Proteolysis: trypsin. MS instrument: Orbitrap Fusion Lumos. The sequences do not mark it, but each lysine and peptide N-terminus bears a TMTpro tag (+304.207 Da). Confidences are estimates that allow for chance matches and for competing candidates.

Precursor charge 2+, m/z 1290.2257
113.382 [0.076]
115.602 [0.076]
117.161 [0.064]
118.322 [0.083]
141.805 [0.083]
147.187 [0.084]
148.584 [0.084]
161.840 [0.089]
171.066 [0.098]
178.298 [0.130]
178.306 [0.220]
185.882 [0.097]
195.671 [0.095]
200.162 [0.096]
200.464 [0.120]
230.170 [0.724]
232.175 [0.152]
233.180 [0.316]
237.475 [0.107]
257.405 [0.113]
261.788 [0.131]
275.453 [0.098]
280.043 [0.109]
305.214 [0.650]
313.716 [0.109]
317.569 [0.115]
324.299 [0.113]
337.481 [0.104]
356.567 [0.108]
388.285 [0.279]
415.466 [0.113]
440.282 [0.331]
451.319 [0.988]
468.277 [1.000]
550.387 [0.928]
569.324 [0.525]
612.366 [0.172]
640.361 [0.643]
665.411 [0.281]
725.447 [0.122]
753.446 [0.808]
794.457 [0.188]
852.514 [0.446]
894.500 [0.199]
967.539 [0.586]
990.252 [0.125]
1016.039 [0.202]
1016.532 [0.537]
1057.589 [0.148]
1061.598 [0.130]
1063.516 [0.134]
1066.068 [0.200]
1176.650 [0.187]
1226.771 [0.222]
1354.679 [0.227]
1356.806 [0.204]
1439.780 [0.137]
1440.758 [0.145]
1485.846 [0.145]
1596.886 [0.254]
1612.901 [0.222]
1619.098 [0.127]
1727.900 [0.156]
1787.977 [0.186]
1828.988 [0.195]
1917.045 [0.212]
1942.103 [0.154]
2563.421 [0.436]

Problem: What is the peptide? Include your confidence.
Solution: {"YTALVDQEEKEDVK": "near certain"}

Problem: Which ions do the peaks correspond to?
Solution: b1 468.28; y1 451.32; y2 550.39; b4 753.45; tag ion 305.21; b3 640.36; b6 967.54; b2 569.32; b5 852.51; a1 440.28; y3 665.41; y8 1612.90; y4 794.46; a3 612.37; a4 725.45

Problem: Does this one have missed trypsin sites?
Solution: The number of missed sites is 1: after K10.

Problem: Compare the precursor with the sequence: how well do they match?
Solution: m/z calculated: 1290.2229. Resulting error: +2.2 ppm.

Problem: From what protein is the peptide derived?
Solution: ATP synthase peripheral stalk subunit d, mitochondrial (Atp5pd, Q9DCX2), residues 86 to 99.

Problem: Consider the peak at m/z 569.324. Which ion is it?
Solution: Peak m/z 569.324 -> b2: the first 2 residues (YT), charge 1+.